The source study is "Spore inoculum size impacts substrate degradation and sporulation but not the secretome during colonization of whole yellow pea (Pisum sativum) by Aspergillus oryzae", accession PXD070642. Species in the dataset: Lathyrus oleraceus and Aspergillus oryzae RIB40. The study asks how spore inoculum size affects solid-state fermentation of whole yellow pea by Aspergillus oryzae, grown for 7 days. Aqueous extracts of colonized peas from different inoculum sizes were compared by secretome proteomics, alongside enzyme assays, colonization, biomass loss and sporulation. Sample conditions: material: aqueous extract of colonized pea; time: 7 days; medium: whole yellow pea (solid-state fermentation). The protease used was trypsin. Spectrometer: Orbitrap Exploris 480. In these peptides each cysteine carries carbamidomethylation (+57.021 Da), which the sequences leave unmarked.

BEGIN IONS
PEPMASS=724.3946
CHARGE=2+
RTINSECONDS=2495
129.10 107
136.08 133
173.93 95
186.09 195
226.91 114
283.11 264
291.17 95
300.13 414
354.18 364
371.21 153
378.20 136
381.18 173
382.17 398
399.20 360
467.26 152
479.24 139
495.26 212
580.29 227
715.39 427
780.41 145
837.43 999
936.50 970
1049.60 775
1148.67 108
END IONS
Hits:
1) QGNVIVGSITTSSGK, 99%
Modifications: none; Theoretical neutral mass: 1446.7678 Da; Backbone bonds with an ion: 10 of 14; Neutral mass: 1446.775 Da; Residues whose order the peaks leave open: Q1-G2, S8-I9, S13-K15
Fragment annotation: 837.43 y9+, 936.50 y10+, 1049.60 y11+, 715.39 prec-H2O++, 300.13 b3+, 382.17 b4-NH3+, 399.20 b4+, 283.11 b3-NH3+, 580.29 y6+, 495.26 b5-NH3+, 186.09 b2+, 381.18 b4-H2O+, 371.21 a4+, 780.41 y8+, 479.24 y5+, 378.20 y4+, 1148.67 y12+, 129.10 y1-H2O+, 291.17 y3+